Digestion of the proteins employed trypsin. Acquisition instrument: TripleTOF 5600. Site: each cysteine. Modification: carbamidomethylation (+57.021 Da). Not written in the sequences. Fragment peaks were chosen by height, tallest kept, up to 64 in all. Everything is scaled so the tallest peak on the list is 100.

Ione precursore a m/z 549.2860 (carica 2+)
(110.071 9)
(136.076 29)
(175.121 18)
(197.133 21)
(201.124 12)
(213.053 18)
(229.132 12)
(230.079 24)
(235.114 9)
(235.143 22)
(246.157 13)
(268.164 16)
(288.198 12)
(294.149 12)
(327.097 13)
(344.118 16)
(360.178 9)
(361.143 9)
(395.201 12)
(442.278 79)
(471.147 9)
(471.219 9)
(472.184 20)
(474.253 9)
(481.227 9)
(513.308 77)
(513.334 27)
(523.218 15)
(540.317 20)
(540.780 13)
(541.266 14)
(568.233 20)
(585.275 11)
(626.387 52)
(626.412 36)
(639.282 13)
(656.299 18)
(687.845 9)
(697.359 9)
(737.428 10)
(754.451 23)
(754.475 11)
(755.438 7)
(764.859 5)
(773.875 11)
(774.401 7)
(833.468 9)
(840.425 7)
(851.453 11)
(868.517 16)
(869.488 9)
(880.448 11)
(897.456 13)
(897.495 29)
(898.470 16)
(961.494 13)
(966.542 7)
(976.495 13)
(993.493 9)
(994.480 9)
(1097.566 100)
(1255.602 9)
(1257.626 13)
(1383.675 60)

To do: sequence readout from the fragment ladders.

Given a precursor m/z of 549.2860 and a charge of 2+, the neutral mass equals 1096.557 Da.

y ions read from the C-terminal end; the starting point is water plus a proton (19.018):
y1 175.121: +156.103 = R
y2 246.157: +71.036 = A
y4 442.278: +196.121 = maybe P + V; order not shown
y5 513.308: +71.030 = A
y6 626.387: +113.079 = L/I
y7 754.451: +128.064 = Q
Last y ion to MH+: 343.11 = residues not identified by this step

b series, N-terminal residue first, counted from a proton (1.007):
b2 230.079: +229.072 = maybe D + N; order not shown
b3 344.118: +114.039 = N
b4 472.184: +128.066 = Q
b5 585.275: +113.091 = L/I
b6 656.299: +71.024 = A

From these steps alone: <229.072>NQLA<196.121>AR. Each L may be isoleucine.

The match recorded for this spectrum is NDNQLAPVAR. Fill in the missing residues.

ND accounts for the 229.072 gap (calc. 229.070).
PV accounts for the 196.121 gap (calc. 196.121).
The peptide's calculated mass is 1096.563 Da.

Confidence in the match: 0.99
Peak assignments: 175.121 y(1), 246.157 y(2), 442.278 y(4), 513.308 y(5), 626.387 y(6), 754.451 y(7), 868.517 y(8), 230.079 b(2), 344.118 b(3), 472.184 b(4), 585.275 b(5), 656.299 b(6), 229.132 y(2)-NH3, 737.428 y(7)-NH3, 851.453 y(8)-NH3, 213.053 b(2)-NH3, 327.097 b(3)-NH3, 568.233 b(5)-NH3, 639.282 b(6)-NH3, 540.780 prec-NH3^2, 1097.566 prec, 197.133 internal PV, 268.164 internal APV, 471.219 internal DNQL